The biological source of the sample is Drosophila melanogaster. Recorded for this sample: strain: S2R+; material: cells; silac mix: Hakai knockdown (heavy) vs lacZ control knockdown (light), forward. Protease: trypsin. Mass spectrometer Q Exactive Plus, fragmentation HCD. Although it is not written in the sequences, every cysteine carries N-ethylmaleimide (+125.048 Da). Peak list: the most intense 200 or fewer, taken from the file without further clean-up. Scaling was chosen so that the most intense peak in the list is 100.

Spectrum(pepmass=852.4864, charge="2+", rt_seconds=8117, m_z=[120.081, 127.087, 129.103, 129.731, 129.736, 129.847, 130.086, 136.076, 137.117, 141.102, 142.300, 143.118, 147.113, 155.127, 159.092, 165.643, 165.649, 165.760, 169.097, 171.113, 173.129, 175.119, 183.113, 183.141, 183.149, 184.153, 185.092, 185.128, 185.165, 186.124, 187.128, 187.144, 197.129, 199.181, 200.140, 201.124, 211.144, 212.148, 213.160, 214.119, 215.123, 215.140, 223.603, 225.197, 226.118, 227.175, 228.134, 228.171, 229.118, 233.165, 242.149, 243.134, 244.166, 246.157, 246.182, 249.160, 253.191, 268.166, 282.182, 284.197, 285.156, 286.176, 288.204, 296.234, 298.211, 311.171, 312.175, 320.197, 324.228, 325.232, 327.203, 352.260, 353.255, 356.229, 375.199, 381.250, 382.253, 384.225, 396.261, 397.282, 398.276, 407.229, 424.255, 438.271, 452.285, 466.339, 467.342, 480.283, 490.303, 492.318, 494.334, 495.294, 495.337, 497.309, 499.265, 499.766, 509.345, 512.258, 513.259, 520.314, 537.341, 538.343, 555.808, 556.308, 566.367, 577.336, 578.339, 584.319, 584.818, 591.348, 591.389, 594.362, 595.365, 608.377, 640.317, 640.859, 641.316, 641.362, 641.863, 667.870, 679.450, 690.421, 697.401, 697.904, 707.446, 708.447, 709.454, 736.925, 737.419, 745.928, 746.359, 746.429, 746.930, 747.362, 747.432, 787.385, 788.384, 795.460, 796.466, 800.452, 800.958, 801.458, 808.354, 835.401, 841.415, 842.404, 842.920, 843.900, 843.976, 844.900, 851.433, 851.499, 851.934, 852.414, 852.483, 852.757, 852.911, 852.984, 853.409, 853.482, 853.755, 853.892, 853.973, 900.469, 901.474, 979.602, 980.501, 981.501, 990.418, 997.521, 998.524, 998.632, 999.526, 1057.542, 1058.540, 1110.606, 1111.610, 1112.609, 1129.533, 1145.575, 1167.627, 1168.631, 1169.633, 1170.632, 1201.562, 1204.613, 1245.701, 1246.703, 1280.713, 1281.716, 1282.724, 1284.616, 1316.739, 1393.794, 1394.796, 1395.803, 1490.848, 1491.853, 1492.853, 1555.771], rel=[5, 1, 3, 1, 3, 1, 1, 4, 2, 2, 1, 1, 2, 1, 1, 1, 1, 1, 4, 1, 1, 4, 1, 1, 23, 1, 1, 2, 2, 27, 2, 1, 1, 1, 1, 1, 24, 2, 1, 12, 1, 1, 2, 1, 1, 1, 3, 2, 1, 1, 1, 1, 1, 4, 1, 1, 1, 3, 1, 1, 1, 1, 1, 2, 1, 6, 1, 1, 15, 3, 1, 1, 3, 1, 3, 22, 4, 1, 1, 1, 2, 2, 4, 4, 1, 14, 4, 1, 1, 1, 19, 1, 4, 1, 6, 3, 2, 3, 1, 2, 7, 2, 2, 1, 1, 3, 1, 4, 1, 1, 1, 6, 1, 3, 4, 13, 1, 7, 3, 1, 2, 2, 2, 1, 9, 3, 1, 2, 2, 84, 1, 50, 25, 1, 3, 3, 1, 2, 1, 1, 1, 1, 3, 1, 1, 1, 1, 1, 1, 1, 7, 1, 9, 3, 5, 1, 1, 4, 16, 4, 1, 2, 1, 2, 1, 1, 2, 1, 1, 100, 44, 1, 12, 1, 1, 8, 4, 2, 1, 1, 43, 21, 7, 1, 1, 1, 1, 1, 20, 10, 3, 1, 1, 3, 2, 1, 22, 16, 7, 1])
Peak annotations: y1 +R (175.12); y2 +A (246.16); y3 +E (375.20); y4 +H (512.26); y5 +Q (640.32); y6 +F (787.39); y7 +L (900.47); y8 +P (997.52); y8(2+) (499.27); y9 +L (1110.61); y9(2+) (555.81); y10 +G (1167.63); y10(2+) (584.32); y11 +L (1280.71); y11(2+) (640.86); y12 +I (1393.79); y12(2+) (697.40); y13 +P (1490.85); y13(2+) (745.93); y14(2+) +V (795.46); b2 +NV (214.12); b3 +P (311.17); b4 +I (424.26); b5 +L (537.34); b6 +G (594.36); b7 +L (707.45); y8-NH3 (980.50); y13-H2O(2+) (736.93); y13-NH3(2+) (737.42); b4-NH3 (407.23); b5-NH3 (520.31); b6-NH3 (577.34); b7-NH3 (690.42); a2 (186.12); a4 (396.26); a5 (509.35); a6 (566.37); a7 (679.45); precursor-NH3(2+) (843.98); precursor(2+) (852.48); int. LG-CO (143.12); int. LG (171.11); int. PI-CO (183.15); int. VP (197.13); int. IL-CO (199.18); int. PI (211.14); int. IL (227.18); int. GLP (268.17); int. ILG (284.20); int. PIL (324.23); int. PILG (381.25); int. ILGL (397.28); int. PILGL (494.33); int. PILGLP (591.39); immonium F (120.08); int. PI-CO iso1 (184.15); a2 iso1 (187.13); int. PI iso1 (212.15); b2 iso1 (215.12); b3 iso1 (312.18); int. PIL iso1 (325.23); int. PILG iso1 (382.25); int. PILGL iso1 (495.34); y8(2+) iso1 (499.77); y4 iso1 (513.26); b5 iso1 (538.34); y9(2+) iso1 (556.31); b6-NH3 iso1 (578.34); y10(2+) iso1 (584.82); b6 iso1 (595.37); y5 iso1 (641.32); y11(2+) iso1 (641.36); y11(2+) iso2 (641.86); y12(2+) iso1 (697.90); b7 iso1 (708.45); b7 iso2 (709.45); y13(2+) iso1 (746.43); y13(2+) iso2 (746.93); y13(2+) iso3 (747.43); y6 iso1 (788.38); precursor(2+) iso1 (852.98); precursor(2+) iso2 (853.48); y7 iso1 (901.47); y8-NH3 iso1 (981.50); y8 iso1 (998.52); y8 iso2 (999.53); y9 iso1 (1111.61); y9 iso2 (1112.61); y10 iso1 (1168.63); y10 iso2 (1169.63); y10 iso3 (1170.63); y11 iso1 (1281.72); y11 iso2 (1282.72); y12 iso1 (1394.80); y12 iso2 (1395.80); y13 iso1 (1491.85); y13 iso2 (1492.85)
Ranking:
- NVPILGLPLFQHEAR, probability 0.99
Elemental formula: C79H126N22O20 | Monoisotopic mass: 1702.9519 Da | Precursor mass error: +3.7 ppm | Explained intensity: 83% | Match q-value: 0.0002 | Protein: RE07815p (Ugt317A1, Q9W228) | Location: 385-399 | Organism: Drosophila melanogaster | Neutral mass: 1702.958 Da | Stretches of unproven order: none